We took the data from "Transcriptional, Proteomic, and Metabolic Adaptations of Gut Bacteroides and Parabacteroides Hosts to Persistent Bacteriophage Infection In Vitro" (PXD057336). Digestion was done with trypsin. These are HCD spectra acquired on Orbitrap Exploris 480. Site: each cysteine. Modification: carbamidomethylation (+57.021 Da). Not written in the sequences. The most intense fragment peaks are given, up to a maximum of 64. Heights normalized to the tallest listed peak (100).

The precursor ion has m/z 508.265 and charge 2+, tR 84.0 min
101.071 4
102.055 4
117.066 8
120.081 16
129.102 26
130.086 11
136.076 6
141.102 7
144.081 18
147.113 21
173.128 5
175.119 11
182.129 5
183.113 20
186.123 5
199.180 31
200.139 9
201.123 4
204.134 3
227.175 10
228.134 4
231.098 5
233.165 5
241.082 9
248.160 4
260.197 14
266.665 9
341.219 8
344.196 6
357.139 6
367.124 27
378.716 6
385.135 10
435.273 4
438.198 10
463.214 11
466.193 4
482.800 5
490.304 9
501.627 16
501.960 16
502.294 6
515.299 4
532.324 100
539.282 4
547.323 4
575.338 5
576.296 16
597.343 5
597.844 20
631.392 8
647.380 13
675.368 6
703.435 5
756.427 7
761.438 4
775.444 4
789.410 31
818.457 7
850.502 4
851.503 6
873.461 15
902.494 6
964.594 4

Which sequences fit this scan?
[Gln->pyro-Glu]-QEGSVPFIR
Confidence: almost certain, 99%

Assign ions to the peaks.
101.071 → imm(Q)
102.055 → imm(E)
120.081 → imm(F)
175.119 → y1+
241.082 → b2+
266.665 → y4++
344.196 → int(VPF)
357.139 → a4+
367.124 → b4-H2O+
385.135 → b4+
435.273 → y3+
466.193 → b5-H2O+
515.299 → y4-NH3+
532.324 → y4+
631.392 → y5+
775.444 → y7+
Further peaks fit a co-eluting peptide: IINVLGSDGK (2+, m/z 508.29): y1+ 147.113, y2+ 204.134, b2+ 227.175, b3+ 341.219, y5+ 463.214, y6+ 576.296, y7+ 675.368, y8+ 789.410, y9+ 902.494